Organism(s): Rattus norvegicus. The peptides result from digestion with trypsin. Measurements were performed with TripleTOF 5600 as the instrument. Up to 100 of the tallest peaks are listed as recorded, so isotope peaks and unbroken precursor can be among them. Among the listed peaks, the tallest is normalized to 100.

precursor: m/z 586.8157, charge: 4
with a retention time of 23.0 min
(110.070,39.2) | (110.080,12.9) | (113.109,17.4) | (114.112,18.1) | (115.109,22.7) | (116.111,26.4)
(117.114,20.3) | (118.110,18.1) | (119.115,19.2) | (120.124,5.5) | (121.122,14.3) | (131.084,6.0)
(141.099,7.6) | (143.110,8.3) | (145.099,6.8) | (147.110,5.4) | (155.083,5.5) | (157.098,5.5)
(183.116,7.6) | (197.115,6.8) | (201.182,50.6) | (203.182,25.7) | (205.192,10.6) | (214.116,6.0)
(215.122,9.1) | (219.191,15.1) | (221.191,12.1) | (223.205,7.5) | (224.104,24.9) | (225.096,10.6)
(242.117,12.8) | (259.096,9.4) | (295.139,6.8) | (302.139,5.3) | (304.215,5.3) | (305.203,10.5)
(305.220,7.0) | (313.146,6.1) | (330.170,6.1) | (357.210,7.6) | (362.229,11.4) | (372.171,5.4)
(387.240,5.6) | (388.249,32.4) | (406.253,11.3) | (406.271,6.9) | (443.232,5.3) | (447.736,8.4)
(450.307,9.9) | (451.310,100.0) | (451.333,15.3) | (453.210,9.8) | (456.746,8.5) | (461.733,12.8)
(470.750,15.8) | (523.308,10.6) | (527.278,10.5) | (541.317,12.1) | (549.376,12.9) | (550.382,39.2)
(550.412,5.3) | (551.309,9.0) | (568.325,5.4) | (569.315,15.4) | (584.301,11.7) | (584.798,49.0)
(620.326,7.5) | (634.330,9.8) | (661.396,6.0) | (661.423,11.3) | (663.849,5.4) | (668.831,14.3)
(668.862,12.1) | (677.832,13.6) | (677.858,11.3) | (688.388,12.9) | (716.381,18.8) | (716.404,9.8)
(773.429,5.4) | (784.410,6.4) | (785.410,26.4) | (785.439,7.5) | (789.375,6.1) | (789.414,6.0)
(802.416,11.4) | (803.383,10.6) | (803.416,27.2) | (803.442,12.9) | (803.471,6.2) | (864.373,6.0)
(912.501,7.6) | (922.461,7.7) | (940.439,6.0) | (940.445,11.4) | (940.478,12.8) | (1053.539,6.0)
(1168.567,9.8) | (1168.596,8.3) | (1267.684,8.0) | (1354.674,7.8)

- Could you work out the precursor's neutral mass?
  Taking the proton mass 1.00728 off the m/z and then multiplying by 4 gives 2343.234 Da.

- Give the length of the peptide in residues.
  Its length is 16 residues.

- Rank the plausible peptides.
  1. [+304.2054]-TYFSHIDVSPGSAQVK[+304.2054] (firm, 99%)

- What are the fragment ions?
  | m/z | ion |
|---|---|
| 451.31 | y1 |
| 584.80 | b7 2+ |
| 110.07 | imm H |
| 550.38 | y2 |
| 803.42 | b4 |
| 116.11 | reporter |
| 785.41 | b4-H2O |
| 115.11 | reporter |
| 117.11 | reporter |
| 119.12 | reporter |
| 716.38 | b3 |
| 114.11 | reporter |
| 118.11 | reporter |
| 113.11 | reporter |
| 470.75 | b5 2+ |
| 569.32 | b2 |
| 121.12 | reporter |
| 668.83 | b9-H2O 2+ |
| 688.39 | a3 |
| 461.73 | b5-H2O 2+ |
| 940.48 | b5 |
| 541.32 | a2 |
| 406.25 | b1 |
| 661.42 | y3-NH3 |
| 677.86 | b9 2+ |
| 527.28 | b6 2+ |
| 634.33 | b8 2+ |
| 551.31 | b2-H2O |
| 1168.60 | b7 |
| 1267.68 | b8 |
| 1354.67 | b9 |
| 922.46 | b5-H2O |
| 313.15 | internal-PGSA |
| 789.41 | b12-H2O 2+ |
| 1053.54 | b6 |

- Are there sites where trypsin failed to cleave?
  None were missed.

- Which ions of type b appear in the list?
  b1, b2, b3, b4, b5, b6, b7, b8 and b9.